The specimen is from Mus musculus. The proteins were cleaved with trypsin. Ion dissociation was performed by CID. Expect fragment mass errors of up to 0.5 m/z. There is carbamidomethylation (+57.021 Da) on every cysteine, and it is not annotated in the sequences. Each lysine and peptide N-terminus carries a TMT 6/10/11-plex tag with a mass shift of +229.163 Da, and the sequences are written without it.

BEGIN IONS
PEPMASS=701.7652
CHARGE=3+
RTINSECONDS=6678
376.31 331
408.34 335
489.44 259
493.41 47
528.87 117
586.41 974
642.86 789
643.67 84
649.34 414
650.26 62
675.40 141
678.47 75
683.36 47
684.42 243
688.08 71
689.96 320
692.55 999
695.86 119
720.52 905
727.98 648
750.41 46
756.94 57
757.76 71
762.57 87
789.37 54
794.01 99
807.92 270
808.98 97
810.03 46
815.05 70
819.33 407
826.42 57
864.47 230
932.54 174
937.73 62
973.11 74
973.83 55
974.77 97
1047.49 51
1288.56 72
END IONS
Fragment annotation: 376.31 y1, 489.44 y2, 649.34 y3, 720.52 y4, 819.33 y5, 932.54 y6, 1047.49 y7, 1288.56 y10, 408.34 b3++, 493.41 b5++, 528.87 b6++, 586.41 b7++, 642.86 b8++, 692.55 b9++, 727.98 b10++, 807.92 b11++, 864.47 b12++, 695.86 parent-H2O+++, 650.26 y3 isotope
Potential peptides:
  KLN[+0.9840]GLADLVACIK (prob. 98%)
Formula: C86[13C]12H170N19[15N]3O25S
Theoretical neutral mass: 2102.2742 Da
Precursor error: -0.2 ppm
Backbone bonds with an ion: 9 of 12
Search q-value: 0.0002
Protein's organism: Mus musculus